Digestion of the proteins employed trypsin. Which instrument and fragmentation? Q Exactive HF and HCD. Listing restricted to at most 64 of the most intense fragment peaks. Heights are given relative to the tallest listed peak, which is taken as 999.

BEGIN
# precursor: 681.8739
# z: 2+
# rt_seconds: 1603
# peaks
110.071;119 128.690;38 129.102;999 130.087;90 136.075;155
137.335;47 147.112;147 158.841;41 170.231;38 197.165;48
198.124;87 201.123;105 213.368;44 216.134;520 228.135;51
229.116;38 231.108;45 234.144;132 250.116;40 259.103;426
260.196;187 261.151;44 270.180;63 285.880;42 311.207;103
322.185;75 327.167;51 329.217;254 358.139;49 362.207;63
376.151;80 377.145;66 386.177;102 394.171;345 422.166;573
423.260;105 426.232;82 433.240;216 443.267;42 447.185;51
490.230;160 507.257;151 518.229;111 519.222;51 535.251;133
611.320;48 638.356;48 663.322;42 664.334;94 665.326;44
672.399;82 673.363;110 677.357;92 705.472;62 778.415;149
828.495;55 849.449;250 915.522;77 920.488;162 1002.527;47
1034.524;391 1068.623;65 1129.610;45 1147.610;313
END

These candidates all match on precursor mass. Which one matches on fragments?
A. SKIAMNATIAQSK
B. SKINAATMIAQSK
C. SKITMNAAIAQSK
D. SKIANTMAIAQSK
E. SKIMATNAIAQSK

Answer: B, SKINAATMIAQSK. Per candidate, the matched b and y ions number 10 for A, 15 for B, 10 for C, 11 for D and 10 for E.

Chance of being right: 99%
Peak identities:
  129.102 y(1)-H2O
  130.087 y(1)-NH3
  147.112 y(1)
  198.124 b(2)-H2O
  216.134 b(2)
  234.144 y(2)
  311.207 b(3)-H2O
  329.217 b(3)
  362.207 y(3)
  426.232 b(4)-NH3
  433.240 y(4)
  443.267 b(4)
  638.356 y(12) 2+
  673.363 prec-NH3 2+
  677.357 y(6)
  778.415 y(7)
  849.449 y(8)
  920.488 y(9)
  1034.524 y(10)
  1129.610 b(11)
  1147.610 y(11)